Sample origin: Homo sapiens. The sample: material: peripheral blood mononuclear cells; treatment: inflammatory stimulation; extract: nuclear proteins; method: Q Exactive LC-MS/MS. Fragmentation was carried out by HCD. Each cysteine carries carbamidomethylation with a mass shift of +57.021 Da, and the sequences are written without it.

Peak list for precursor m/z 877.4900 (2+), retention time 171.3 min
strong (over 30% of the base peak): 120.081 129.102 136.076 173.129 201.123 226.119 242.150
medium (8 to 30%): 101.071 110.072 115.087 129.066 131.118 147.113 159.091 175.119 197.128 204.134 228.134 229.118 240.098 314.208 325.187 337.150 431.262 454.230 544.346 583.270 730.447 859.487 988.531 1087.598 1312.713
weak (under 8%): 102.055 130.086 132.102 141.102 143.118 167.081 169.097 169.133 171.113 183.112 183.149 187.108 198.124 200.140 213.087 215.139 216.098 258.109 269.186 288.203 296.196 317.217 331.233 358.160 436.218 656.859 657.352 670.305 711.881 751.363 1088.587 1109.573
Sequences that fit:
1. SLLQPQVEESVLNLGK - 99%
Monoisotopic mass: 1752.9622 Da; Error: +1.9 ppm; Backbone bonds with an ion: 12 of 15; Taxon: Homo sapiens; Measured neutral mass: 1752.965 Da; Residues the ladder does not order: S1-L2, P5-Q6, S10-V11
Fragment annotation:
- 101.071: immonium Q
- 102.055: immonium E
- 129.102: y1-H2O
- 130.086: y1-NH3
- 147.113: y1
- 173.129: a2
- 183.112: b2-H2O
- 187.108: y2-NH3
- 201.123: b2
- 204.134: y2
- 296.196: b3-H2O
- 314.208: b3
- 317.217: y3
- 325.187: PQV internal
- 358.160: VEE internal
- 431.262: y4
- 454.230: PQVE internal
- 544.346: y5
- 583.270: PQVEE internal
- 656.859: y12 2+
- 670.305: PQVEES internal
- 711.881: y13-H2O 2+
- 730.447: y7
- 859.487: y8
- 988.531: y9
- 1087.598: y10
- 1312.713: y12